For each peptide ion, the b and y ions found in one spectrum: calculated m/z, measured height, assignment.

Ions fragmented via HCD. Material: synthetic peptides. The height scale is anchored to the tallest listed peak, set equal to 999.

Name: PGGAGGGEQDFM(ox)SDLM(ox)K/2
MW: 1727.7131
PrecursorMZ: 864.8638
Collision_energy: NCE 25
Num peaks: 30
147.113 476 y(1)
155.081 142 b(2)
212.103 365 b(3)
283.140 860 b(4)
294.148 710 y(2)
340.162 309 b(5)
397.183 340 b(6)
407.232 820 y(3)
454.204 153 b(7)
522.259 264 y(4)
583.247 655 b(8)
609.291 531 y(5)
711.306 563 b(9)
723.797 183 y(13)++
756.327 354 y(6)
759.316 185 y(14)++
787.827 454 y(15)++
816.337 490 y(16)++
826.333 999 b(10)
903.395 644 y(7)
973.401 305 b(11)
1018.422 436 y(8)
1120.436 193 b(12)
1146.481 310 y(9)
1322.495 650 b(14)
1332.545 237 y(11)
1389.566 293 y(12)
1435.579 247 b(15)
1446.588 523 y(13)
1582.615 121 b(16)

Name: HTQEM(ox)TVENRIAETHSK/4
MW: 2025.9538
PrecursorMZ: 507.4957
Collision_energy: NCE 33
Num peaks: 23
147.113 129 y(1)
234.145 256 y(2)
236.629 11 y(4)++
239.114 222 b(2)
248.611 19 b(4)++
322.129 143 b(5)++
367.172 193 b(3)
371.204 74 y(3)
372.653 37 b(6)++
462.244 34 y(12)+++
472.251 146 y(4)
476.230 57 b(12)+++
496.215 409 b(4)
528.283 290 y(9)++
554.270 54 y(14)+++
592.805 999 y(10)++
601.294 62 y(5)
642.339 566 y(11)++
672.331 85 y(6)
692.863 428 y(12)++
744.298 66 b(6)
766.380 17 y(13)++
785.415 45 y(7)

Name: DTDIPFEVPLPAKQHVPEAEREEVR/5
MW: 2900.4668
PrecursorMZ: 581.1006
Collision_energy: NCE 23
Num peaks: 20
175.119 28 y(1)
217.082 157 b(2)
274.187 22 y(2)
332.109 360 b(3)
444.730 30 y(7)++
445.193 165 b(4)
557.778 108 y(9)++
592.311 325 y(15)+++
630.006 24 y(16)+++
662.357 999 y(17)+++
675.842 25 y(11)++
695.380 109 y(18)+++
738.394 108 y(19)+++
739.871 29 y(12)++
787.417 39 y(20)+++
818.357 98 b(7)
819.768 65 y(21)+++
887.963 34 y(15)++
888.453 24 y(7)
917.425 35 b(8)

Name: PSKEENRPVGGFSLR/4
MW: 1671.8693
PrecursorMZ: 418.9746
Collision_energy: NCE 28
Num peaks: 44
144.605 8 y(2)++
157.097 23 b(3)++
175.119 129 y(1)
185.092 40 b(2)
188.121 83 y(3)++
221.618 9 b(4)++
261.655 96 y(4)++
281.144 14 b(7)+++
286.140 12 b(5)++
288.203 234 y(2)
290.166 16 y(5)++
313.187 22 b(3)
313.495 52 b(8)+++
318.677 7 y(6)++
346.517 53 b(9)+++
365.524 86 b(10)+++
375.235 999 y(3)
384.532 80 b(11)+++
416.737 13 y(8)++
421.212 132 b(7)++
433.554 8 b(12)+++
442.230 23 b(4)
462.565 14 b(13)+++
469.738 28 b(8)++
494.788 20 y(9)++
496.935 44 y(13)+++
500.260 5 b(14)+++
519.272 78 b(9)++
522.303 130 y(4)
525.946 480 y(14)+++
547.783 113 b(10)++
551.809 98 y(10)++
571.272 11 b(5)
576.294 875 b(11)++
579.325 78 y(5)
616.331 83 y(11)++
636.346 171 y(6)
649.828 113 b(12)++
680.852 212 y(12)++
693.344 22 b(13)++
735.415 10 y(7)
832.468 11 y(8)
841.416 10 b(7)
1151.580 5 b(11)

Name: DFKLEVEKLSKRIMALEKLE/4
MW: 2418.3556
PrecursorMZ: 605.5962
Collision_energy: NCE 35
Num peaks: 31
148.060 999 y(1)
261.145 458 y(2)
263.103 120 b(2)
389.239 130 y(3)
391.198 56 b(3)
477.618 189 y(12)+++
504.282 159 b(4)
518.282 87 y(4)
520.316 242 y(13)+++
573.327 57 b(14)+++
596.354 191 y(15)+++
597.006 97 b(15)+++
633.324 96 b(5)
634.701 110 b(16)+++
639.368 196 y(16)+++
659.374 562 b(11)++
659.382 562 y(11)++
677.062 820 y(17)+++
677.715 537 b(17)+++
715.924 420 y(12)++
719.761 594 y(18)+++
720.413 502 b(18)+++
732.393 174 b(6)
758.108 77 b(19)+++
779.971 167 y(13)++
844.492 134 y(14)++
861.435 144 b(7)
894.027 84 y(15)++
951.548 71 b(16)++
958.548 141 y(16)++
1016.069 191 b(17)++

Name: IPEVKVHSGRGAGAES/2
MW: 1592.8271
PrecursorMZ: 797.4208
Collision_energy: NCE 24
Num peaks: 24
211.144 47 b(2)
340.187 143 b(3)
439.255 190 b(4)
491.210 29 y(6)
567.350 190 b(5)
578.297 94 y(12)++
616.349 132 b(12)++
627.831 330 y(13)++
644.860 32 b(13)++
666.419 302 b(6)
680.378 159 b(14)++
692.352 268 y(14)++
704.332 105 y(8)
740.879 999 y(15)++
744.900 612 b(15)++
791.364 282 y(9)
803.477 168 b(7)
890.509 68 b(8)
928.423 483 y(10)
1027.492 360 y(11)
1103.632 26 b(10)
1155.587 167 y(12)
1254.655 49 y(13)
1383.698 42 y(14)

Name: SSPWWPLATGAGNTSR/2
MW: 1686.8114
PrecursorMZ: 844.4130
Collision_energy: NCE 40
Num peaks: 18
175.071 12 b(2)
175.119 84 y(1)
262.151 19 y(2)
272.124 51 b(3)
458.203 73 b(4)
477.242 15 y(4)
522.775 31 y(11)++
534.263 41 y(5)
605.300 18 y(6)
615.815 22 y(12)++
644.283 28 b(5)
662.322 79 y(7)
763.369 120 y(8)
834.406 124 y(9)
947.490 66 y(10)
1044.543 999 y(11)
1230.623 129 y(12)
1416.702 20 y(13)

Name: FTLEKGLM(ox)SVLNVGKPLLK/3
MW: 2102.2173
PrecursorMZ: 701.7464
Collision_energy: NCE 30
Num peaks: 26
147.113 491 y(1)
249.123 492 b(2)
260.197 217 y(2)
377.763 119 y(7)++
434.784 231 y(8)++
468.747 135 b(8)++
470.334 758 y(4)
491.250 170 b(4)
491.326 262 y(9)++
512.263 137 b(9)++
561.797 103 b(10)++
598.429 84 y(5)
618.339 101 b(11)++
655.450 999 y(6)
724.895 118 b(13)++
742.947 147 y(14)++
754.519 338 y(7)
789.451 155 b(7)
806.995 147 y(15)++
868.561 727 y(8)
871.516 237 y(16)++
978.582 129 y(18)++
979.063 105 b(18)++
981.646 581 y(9)
1023.518 211 b(9)
1122.586 238 b(10)